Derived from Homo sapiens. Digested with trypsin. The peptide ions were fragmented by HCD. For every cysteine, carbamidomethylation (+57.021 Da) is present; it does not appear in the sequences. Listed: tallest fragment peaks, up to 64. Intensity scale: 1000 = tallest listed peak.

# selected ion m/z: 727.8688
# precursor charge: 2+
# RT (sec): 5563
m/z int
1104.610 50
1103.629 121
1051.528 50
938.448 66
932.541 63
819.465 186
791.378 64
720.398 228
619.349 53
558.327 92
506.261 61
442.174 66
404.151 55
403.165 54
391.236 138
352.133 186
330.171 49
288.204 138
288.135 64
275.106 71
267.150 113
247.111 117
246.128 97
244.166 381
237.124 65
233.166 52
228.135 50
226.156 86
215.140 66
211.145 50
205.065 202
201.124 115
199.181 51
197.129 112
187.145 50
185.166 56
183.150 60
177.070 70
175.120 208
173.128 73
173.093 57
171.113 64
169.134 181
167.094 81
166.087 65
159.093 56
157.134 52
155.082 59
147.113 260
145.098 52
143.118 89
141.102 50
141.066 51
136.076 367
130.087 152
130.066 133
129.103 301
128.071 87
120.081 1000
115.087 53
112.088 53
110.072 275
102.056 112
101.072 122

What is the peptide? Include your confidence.
M(+15.99)GFGNLVTLDFPK
Match confidence: 99%

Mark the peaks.
- immonium F, 120.081
- y1-H2O, 129.103
- y1-NH3, 130.087
- b2-CH4SO, 141.066
- y1, 147.113
- int(VT-CO), 173.128
- a2, 177.070
- int(TL-CO), 187.145
- int(TL-H2O), 197.129
- int(VT), 201.124
- b2, 205.065
- int(TL), 215.140
- y2-H2O, 226.156
- int(NL), 228.135
- y2, 244.166
- b3-CH4SO, 288.135
- b3, 352.133
- y3, 391.236
- y4, 506.261
- y5, 619.349
- y6, 720.398
- y7, 819.465
- y8, 932.541
- y10, 1103.629

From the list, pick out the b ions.
b2 and b3.

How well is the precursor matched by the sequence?
The calculated m/z comes out at 727.8710, for an error of -3.1 ppm.

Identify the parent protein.
Serine/threonine-protein kinase TAO3 (TAOK3, Q9H2K8), residues 882 to 894.

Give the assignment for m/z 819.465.
m/z: 819.465 | Ion: y7 | Description: the last 7 residues (VTLDFPK), charge 1+